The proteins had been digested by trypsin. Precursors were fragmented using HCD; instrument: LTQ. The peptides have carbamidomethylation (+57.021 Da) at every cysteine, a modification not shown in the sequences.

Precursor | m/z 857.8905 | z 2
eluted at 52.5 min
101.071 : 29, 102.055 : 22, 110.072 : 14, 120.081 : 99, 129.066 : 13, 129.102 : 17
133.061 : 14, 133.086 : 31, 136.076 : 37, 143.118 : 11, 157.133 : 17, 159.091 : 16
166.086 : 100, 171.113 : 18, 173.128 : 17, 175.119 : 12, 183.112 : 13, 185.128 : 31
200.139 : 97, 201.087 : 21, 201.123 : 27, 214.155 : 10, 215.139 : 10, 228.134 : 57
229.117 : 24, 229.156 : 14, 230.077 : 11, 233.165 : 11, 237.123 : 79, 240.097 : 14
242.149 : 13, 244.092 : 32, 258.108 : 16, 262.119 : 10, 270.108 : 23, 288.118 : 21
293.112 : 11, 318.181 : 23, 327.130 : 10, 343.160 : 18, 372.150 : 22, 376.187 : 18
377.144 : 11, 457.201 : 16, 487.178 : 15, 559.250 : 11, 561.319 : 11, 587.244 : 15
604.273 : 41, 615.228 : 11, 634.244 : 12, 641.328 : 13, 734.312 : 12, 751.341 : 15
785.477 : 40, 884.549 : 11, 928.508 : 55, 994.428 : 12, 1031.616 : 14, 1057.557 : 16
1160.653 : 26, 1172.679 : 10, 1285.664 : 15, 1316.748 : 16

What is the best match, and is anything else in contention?
NIDNFFNENEQIAF (prob. 99%)

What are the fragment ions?
y1 166.086, imm. F 120.081, a2 200.139, y2 237.123, b2 228.134, b5 604.273, imm. Q 101.071, internal-NEQ 372.150, imm. E 102.055, b3 343.160, b4 457.201, internal-NENE 487.178, b6 751.341, b5-NH3 587.244, b8 994.428, b6-NH3 734.312, internal-DNF 377.144

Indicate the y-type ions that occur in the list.
y1 and y2.

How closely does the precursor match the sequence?
That is an error of +1.7 ppm, since the calculated m/z is 857.8890.